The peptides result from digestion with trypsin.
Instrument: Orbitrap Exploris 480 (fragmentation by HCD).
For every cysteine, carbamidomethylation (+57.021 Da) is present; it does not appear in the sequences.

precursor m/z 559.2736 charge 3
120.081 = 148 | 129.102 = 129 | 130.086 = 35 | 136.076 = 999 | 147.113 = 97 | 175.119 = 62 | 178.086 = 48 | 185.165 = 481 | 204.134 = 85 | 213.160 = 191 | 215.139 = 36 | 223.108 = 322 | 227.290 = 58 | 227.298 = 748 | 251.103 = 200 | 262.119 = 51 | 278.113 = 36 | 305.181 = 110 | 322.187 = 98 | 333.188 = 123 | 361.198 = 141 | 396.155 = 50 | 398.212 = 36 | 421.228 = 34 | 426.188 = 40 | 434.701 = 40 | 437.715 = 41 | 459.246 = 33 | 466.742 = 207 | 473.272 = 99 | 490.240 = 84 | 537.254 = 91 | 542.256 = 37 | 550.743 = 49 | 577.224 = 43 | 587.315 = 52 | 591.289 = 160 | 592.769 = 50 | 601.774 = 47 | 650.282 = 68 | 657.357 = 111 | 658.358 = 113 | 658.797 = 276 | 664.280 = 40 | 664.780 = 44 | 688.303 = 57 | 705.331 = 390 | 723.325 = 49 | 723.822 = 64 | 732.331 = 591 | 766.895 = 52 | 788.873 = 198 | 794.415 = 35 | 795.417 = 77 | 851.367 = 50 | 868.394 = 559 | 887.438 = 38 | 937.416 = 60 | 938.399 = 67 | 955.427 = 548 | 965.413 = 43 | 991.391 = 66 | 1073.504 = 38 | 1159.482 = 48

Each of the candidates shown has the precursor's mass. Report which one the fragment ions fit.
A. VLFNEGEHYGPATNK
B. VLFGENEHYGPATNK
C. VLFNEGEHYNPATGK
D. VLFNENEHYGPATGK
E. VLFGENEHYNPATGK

Result: C, VLFNEGEHYNPATGK. Matched b and y ion counts: 10 for A, 7 for B, 13 for C, 11 for D and 10 for E.

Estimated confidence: 0.99
Marked peaks: 147.113 -> y1, 204.134 -> y2, 305.181 -> y3, 473.272 -> y5, 587.315 -> y6, 887.438 -> y8, 1073.504 -> y10, 537.254 -> y10++, 601.774 -> y11++, 658.797 -> y12++, 732.331 -> y13++, 788.873 -> y14++, 213.160 -> b2, 129.102 -> y1-H2O, 130.086 -> y1-NH3, 592.769 -> y11-H2O++, 650.282 -> y12-NH3++, 723.325 -> y13-H2O++, 723.822 -> y13-NH3++, 185.165 -> a2, 262.119 -> internal FN, 278.113 -> internal YN, 120.081 -> imm(F), 136.076 -> imm(Y)
Likely also present: YSYNTEWR (2+, m/z 559.75): 175.119 -> y1, 251.103 -> b2, 361.198 -> y2, 490.240 -> y3, 591.289 -> y4, 705.331 -> y5, 868.394 -> y6, 955.427 -> y7